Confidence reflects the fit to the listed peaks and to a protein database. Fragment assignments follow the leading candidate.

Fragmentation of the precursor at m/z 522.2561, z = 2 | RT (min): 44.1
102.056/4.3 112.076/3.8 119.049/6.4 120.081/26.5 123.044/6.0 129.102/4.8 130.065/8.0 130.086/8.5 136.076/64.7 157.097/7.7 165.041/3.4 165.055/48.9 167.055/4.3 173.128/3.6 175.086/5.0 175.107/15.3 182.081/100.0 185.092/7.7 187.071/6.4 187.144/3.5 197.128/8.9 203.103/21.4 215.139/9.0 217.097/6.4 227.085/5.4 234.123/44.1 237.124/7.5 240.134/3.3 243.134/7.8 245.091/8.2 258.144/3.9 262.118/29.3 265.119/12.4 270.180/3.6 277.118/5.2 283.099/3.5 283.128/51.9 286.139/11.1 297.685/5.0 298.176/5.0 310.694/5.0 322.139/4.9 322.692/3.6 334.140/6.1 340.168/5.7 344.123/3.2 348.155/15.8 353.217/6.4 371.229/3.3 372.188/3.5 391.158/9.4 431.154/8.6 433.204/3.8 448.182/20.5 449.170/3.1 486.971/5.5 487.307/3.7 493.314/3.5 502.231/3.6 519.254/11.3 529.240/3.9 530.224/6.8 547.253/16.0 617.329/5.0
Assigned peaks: 182.08 is y1, 136.08 is Imm-Y, 283.13 is y2, 234.12 is a2, 262.12 is b2, 120.08 is Imm-F, 203.10 is TT internal, 448.18 is b4, 547.25 is b5, 175.11 is TT-28 internal, 265.12 is y2-18, 519.25 is a5, 286.14 is EGV internal, 391.16 is b3, 215.14 is IT internal, 197.13 is IT-18 internal, 431.15 is b4-17, 245.09 is b2-17, 157.10 is GV internal, 185.09 is TT-18 internal, 530.22 is b5-17, 187.07 is EG internal, 334.14 is FEG internal, 277.12 is FE internal, 129.10 is GV-28 internal, 102.06 is Imm-E, 529.24 is b5-18, 433.20 is FEGV internal, 270.18 is GVI internal, 187.14 is IT-28 internal, 371.23 is GVIT internal
First choice: NFEGVITTY 99%
Modified residues: none | Monoisotopic mass: 1042.4971 Da | Backbone bonds with an ion: 6 of 8 | Observed mass: 1042.498 Da

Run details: Proteins were subjected to digestion with trypsin. Fragmentation: HCD; instrument: Q Exactive HF.